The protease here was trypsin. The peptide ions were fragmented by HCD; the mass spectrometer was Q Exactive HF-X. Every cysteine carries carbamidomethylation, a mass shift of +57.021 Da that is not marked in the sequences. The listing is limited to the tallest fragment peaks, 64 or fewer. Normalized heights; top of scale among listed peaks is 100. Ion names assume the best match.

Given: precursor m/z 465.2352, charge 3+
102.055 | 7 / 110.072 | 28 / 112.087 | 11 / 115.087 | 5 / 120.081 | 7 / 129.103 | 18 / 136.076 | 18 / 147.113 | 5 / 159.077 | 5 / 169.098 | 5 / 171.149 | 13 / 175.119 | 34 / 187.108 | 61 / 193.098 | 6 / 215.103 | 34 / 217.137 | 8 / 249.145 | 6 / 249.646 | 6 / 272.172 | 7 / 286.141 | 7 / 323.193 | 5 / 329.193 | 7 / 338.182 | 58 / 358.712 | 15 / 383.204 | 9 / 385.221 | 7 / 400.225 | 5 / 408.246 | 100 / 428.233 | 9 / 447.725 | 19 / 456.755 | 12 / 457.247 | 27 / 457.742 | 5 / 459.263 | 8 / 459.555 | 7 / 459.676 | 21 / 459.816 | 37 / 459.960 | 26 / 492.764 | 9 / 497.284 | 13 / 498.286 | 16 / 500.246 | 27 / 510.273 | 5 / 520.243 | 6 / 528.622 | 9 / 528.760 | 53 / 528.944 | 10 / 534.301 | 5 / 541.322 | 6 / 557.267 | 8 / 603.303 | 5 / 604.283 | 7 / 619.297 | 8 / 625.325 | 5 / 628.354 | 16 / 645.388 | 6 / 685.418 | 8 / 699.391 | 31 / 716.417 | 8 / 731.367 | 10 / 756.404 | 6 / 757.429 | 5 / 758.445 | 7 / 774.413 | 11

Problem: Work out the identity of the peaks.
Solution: 175.12 -> y1 | 338.18 -> y2 | 383.20 -> y6^2 | 447.73 -> y7^2 | 619.30 -> y10^2 | 385.22 -> b3 | 500.25 -> b4 | 528.76 -> b9^2 | 520.24 -> b9-17^2 | 459.56 -> prec-17^3 | 286.14 -> int. EGV | 102.06 -> E immonium | 112.09 -> R-17 immonium | 136.08 -> Y immonium

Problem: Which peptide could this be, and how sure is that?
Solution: RLDDEGVRDYR
Confidence: probable

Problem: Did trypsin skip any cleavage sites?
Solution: The peptide has 2, after R1 and R8.

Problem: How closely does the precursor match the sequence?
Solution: Expected m/z 465.2321; deviation +6.6 ppm.

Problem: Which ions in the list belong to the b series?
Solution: b3, b4 and b9.